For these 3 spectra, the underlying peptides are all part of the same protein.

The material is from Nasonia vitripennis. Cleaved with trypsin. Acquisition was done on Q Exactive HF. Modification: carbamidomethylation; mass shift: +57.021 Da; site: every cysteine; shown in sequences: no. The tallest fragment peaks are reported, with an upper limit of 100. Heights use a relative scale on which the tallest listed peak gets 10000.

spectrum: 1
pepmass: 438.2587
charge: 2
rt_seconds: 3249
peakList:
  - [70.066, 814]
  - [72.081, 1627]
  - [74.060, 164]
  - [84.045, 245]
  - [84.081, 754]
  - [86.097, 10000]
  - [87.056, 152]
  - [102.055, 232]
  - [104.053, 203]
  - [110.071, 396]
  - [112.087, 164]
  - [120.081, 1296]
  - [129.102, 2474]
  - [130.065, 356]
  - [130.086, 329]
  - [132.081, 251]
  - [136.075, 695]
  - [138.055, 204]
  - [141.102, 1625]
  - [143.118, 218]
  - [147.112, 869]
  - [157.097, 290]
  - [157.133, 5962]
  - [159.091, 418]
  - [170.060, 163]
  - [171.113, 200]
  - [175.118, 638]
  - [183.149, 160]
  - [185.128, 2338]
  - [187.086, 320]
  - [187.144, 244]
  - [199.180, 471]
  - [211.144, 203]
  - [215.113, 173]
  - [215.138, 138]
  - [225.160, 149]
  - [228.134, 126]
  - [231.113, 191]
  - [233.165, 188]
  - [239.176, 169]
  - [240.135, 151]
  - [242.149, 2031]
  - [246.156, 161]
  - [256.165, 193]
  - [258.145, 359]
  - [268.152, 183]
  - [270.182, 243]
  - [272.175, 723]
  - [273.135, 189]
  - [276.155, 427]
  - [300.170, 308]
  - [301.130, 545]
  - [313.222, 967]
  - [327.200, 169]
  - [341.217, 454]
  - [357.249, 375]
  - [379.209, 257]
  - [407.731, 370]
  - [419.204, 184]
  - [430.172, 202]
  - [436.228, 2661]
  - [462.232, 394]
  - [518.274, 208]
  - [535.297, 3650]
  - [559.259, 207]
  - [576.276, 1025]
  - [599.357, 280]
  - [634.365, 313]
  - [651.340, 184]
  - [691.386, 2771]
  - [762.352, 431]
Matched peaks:
mz,ion
86.097,immonium L/I
157.133,a(2)
535.297,y(5)
691.386,y(7)
436.228,y(4)
129.102,int(GV-CO)
185.128,b(2)
242.149,b(3)
72.081,immonium V
120.081,immonium F
313.222,a(4)
175.118,y(1)
341.217,b(4)
634.365,y(6)
157.097,int(GV)
379.209,y(3)
270.182,int(LGV)
143.118,int(LG-CO)
518.274,y(5)-NH3
171.113,int(LG)
256.165,int(GVV)
419.204,y(4)-NH3
268.152,y(5)++
215.113,y(2)-NH3
112.087,immonium R-NH3
Candidate sequences: {"ALGVVGFGR": 0.99}

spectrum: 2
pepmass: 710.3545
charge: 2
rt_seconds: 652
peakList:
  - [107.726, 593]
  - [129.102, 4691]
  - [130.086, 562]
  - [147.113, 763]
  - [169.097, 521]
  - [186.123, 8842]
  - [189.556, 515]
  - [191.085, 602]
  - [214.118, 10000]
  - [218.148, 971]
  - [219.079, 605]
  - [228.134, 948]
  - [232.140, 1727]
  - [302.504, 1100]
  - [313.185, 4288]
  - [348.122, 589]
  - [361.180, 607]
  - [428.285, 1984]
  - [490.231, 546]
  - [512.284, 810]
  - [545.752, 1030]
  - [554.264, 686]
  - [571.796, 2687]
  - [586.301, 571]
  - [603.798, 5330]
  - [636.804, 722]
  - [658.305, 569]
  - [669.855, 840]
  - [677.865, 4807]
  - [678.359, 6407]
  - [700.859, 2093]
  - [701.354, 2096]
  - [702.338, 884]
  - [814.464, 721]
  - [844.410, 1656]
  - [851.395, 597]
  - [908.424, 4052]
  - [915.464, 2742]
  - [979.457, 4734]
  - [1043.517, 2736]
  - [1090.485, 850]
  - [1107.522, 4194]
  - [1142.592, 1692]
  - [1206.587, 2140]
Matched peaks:
mz,ion
214.118,b(2)
186.123,a(2)
603.798,y(11)++
979.457,y(9)
313.185,b(3)
1107.522,y(10)
908.424,y(8)
915.464,y(9)-CH4SO
1043.517,y(10)-CH4SO
571.796,y(11)-CH4SO++
1206.587,y(11)
701.354,prec-H2O++
232.140,y(2)
1142.592,y(11)-CH4SO
545.752,y(10)-NH3++
228.134,int(VQ)
1090.485,y(10)-NH3
512.284,b(5)
554.264,y(10)++
361.180,y(3)
851.395,y(7)
490.231,y(9)++
Candidate sequences: {"NVVQAGQSM(ox)KEGR": 0.99}

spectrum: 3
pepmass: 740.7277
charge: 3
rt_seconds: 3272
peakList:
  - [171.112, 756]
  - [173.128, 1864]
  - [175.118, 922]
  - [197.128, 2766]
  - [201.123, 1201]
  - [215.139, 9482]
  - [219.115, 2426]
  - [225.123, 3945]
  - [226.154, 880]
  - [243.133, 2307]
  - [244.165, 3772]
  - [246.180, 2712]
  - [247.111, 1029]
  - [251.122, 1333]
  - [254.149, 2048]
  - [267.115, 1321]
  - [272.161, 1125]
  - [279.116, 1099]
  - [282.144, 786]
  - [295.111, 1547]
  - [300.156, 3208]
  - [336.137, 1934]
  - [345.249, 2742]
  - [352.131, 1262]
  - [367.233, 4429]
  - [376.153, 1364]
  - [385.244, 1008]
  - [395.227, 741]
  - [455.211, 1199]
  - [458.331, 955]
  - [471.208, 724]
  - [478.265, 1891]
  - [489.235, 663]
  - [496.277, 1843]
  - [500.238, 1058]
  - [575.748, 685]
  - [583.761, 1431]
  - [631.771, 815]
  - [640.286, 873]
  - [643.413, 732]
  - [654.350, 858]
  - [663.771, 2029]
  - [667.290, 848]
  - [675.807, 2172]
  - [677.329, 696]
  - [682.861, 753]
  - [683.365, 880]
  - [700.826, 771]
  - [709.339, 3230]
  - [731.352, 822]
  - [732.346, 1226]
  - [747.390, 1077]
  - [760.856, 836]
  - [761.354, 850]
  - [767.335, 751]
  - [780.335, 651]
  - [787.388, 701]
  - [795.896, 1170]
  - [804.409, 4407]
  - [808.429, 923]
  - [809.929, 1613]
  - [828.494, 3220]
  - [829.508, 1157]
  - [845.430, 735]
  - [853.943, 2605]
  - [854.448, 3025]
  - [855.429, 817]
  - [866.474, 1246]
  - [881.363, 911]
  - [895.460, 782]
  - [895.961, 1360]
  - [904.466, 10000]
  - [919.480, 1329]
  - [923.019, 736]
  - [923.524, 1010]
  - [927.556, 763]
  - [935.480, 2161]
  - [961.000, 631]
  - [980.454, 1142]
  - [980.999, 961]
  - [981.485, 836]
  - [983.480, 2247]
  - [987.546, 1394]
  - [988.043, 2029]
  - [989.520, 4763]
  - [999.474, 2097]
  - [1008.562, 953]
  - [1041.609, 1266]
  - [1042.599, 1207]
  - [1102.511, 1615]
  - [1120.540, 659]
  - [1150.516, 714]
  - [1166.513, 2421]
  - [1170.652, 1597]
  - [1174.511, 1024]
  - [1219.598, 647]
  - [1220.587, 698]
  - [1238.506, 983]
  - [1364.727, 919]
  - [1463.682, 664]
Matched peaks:
mz,ion
904.466,y(17)++
215.139,a(2)
989.520,y(19)++
804.409,y(15)++
225.123,b(2)-H2O
828.494,y(8)
300.156,b(3)
854.448,y(16)++ M+1
345.249,y(3)
246.180,y(2)
853.943,y(16)++
243.133,b(2)
173.128,y(3)++
496.277,b(5)-H2O
1170.652,y(11)
895.961,y(17)-NH3++
1041.609,y(10)
201.123,int(TV)
795.896,y(15)-NH3++
272.161,a(3)
747.390,y(14)++
385.244,int(LGIT)
980.999,y(19)-NH3++
458.331,y(4)
1364.727,y(13)
683.365,y(13)++ M+1
654.350,y(12)++
282.144,b(3)-H2O
895.460,b(9)-H2O
927.556,y(9)
171.112,int(LG)
682.861,y(13)++
395.227,b(4)-H2O
845.430,y(16)-NH3++
643.413,y(6)
961.000,y(18)++
Candidate sequences: {"ELGITVNEGHENVGQNAIVVK": 0.99}

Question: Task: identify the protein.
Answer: D-3-phosphoglycerate dehydrogenase (100116297, A0A7M7G255).

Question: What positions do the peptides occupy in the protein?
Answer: NVVQAGQSMKEGR (119-131), ALGVVGFGR (146-154), ELGITVNEGHENVGQNAIVVK (403-423).

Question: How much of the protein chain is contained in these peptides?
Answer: 43 of 511 residues covered (8%).